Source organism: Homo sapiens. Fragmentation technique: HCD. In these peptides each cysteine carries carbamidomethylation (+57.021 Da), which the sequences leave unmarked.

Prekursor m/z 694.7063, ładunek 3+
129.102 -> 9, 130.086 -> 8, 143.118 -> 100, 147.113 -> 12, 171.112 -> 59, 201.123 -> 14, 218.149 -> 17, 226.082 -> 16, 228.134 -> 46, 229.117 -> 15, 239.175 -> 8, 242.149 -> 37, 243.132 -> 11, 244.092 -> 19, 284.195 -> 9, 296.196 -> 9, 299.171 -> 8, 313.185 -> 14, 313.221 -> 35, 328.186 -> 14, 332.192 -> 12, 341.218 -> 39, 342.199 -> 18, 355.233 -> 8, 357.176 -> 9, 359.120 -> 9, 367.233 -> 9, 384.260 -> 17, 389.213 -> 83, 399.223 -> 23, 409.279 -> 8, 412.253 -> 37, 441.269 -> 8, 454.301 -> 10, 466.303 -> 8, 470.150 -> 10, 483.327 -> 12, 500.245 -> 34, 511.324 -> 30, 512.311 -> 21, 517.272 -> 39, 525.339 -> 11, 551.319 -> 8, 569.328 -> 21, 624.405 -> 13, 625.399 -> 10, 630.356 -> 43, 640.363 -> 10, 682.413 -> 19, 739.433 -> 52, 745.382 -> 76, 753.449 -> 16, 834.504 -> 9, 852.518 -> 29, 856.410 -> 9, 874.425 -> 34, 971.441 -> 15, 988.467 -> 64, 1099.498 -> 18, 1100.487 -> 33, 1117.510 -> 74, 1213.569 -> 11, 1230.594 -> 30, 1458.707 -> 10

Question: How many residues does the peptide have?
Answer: 20 amino acid residues.

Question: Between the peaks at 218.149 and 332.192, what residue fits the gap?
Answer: Between the peaks lies a gap of 114.043, matching asparagine (N), for which the residue mass is 114.043.

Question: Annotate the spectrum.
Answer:
m/z 129.102: y1-H2O
m/z 130.086: y1-NH3
m/z 143.118: a2
m/z 147.113: y1
m/z 171.112: b2
m/z 201.123: y2-NH3
m/z 218.149: y2
m/z 226.082: internal EN-H2O
m/z 228.134: b3
m/z 229.117: internal LD
m/z 242.149: internal LQ
m/z 243.132: internal IE
m/z 244.092: internal EN
m/z 284.195: internal LAV
m/z 299.171: internal LQG
m/z 313.221: a4
m/z 328.186: internal VLD
m/z 332.192: y3
m/z 341.218: b4
m/z 342.199: internal LDI
m/z 357.176: internal IEN
m/z 359.120: internal NED
m/z 384.260: a5
m/z 389.213: y4
m/z 399.223: internal AVLD
m/z 412.253: b5
m/z 441.269: internal VLDI
m/z 483.327: a6
m/z 500.245: y5-NH3
m/z 511.324: b6
m/z 517.272: y5
m/z 624.405: b7
m/z 630.356: y6
m/z 739.433: b8
m/z 745.382: y7
m/z 834.504: b9-H2O
m/z 852.518: b9
m/z 856.410: y8-H2O
m/z 874.425: y8
m/z 971.441: y9-NH3
m/z 988.467: y9
m/z 1099.498: y10-H2O
m/z 1100.487: y10-NH3
m/z 1117.510: y10
m/z 1213.569: y11-NH3
m/z 1230.594: y11
m/z 1458.707: y13

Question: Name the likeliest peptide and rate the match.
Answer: AVGLAVLDIIENEDLQGNAK
How sure: 0.99
Alternatives: n/a

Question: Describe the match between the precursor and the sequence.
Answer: The calculated m/z equals 694.7074; accordingly, the error equals -1.6 ppm.